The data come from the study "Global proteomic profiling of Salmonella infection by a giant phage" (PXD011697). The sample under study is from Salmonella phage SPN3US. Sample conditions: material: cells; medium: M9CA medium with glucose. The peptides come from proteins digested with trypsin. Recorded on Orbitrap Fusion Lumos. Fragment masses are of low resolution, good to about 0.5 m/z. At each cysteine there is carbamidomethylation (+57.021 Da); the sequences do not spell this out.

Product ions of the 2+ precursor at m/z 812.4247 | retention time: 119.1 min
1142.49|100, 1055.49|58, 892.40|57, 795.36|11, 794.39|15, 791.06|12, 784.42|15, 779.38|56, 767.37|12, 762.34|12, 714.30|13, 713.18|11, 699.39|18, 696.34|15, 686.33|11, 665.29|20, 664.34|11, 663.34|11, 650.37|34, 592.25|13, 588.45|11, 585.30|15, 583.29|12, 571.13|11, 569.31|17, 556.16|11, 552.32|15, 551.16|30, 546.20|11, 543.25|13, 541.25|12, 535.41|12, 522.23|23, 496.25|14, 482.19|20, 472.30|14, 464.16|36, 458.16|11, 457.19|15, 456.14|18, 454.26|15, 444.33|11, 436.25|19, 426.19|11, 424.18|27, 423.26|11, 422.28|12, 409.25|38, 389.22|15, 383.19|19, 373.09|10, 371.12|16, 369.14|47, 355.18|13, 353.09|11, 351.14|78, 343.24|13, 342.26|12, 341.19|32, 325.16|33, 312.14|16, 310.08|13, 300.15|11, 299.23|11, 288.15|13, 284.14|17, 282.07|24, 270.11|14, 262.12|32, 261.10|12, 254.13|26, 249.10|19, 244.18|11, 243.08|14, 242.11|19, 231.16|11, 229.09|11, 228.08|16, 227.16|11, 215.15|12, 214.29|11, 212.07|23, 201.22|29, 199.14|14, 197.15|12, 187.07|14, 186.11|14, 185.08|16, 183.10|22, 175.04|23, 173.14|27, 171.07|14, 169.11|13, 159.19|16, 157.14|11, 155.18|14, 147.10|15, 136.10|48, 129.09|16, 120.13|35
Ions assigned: 175.04 is y1 +R | 262.12 is y2 +S | 409.25 is y3 +F | 522.23 is y4 +L | 650.37 is y5 +Q | 779.38 is y6 +E | 892.40 is y7 +L | 1055.49 is y8 +Y | 1142.49 is y9 +S | 169.11 is b2 +(pyro)-QG | 282.07 is b3 +I | 369.14 is b4 +S | 482.19 is b5 +L | 569.31 is b6 +S | 762.34 is y6-NH3 | 351.14 is b4-H2O | 464.16 is b5-H2O | 551.16 is b6-H2O | 714.30 is b7-H2O | 254.13 is a3 | 541.25 is a6 | 120.13 is F immonium | 136.10 is Y immonium | 552.32 is b6-H2O+i
ID: (pyro)-QGISLSYLEQLFSR
Estimated confidence: 0.99
Alternative assignments: none
Modified residues: cyclisation to pyroglutamate on the N-terminus
Residues the ladder does not order: Q1-G2